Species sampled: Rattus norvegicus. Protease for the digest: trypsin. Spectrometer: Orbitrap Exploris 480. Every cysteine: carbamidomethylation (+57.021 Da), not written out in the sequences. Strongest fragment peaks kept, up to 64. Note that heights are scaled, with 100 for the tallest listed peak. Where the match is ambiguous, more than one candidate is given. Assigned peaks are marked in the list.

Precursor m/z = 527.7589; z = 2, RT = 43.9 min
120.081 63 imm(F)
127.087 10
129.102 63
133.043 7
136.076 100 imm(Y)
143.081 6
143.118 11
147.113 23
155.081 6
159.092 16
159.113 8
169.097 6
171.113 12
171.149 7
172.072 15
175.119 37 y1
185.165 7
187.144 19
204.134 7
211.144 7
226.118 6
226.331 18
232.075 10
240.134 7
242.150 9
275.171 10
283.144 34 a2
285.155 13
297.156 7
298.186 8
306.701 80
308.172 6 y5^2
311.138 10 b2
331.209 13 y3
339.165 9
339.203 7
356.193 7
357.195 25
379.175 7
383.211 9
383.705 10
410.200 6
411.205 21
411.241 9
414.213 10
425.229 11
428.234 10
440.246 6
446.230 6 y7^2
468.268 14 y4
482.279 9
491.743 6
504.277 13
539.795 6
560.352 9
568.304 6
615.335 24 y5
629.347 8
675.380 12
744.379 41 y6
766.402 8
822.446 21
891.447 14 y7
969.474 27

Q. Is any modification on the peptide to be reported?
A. Nope.

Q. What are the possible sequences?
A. YFEFHGVR
Assignment confidence: 0.99
Not ruled out: -

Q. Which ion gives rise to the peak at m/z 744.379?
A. The m/z 744.379 peak is y6, meaning the last 6 residues (EFHGVR), charge 1+.

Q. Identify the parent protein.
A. Sulfotransferase 4A1 (Sult4a1, P63047), residues 19 to 26.

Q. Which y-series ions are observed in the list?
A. y1, y3, y4, y5, y6 and y7.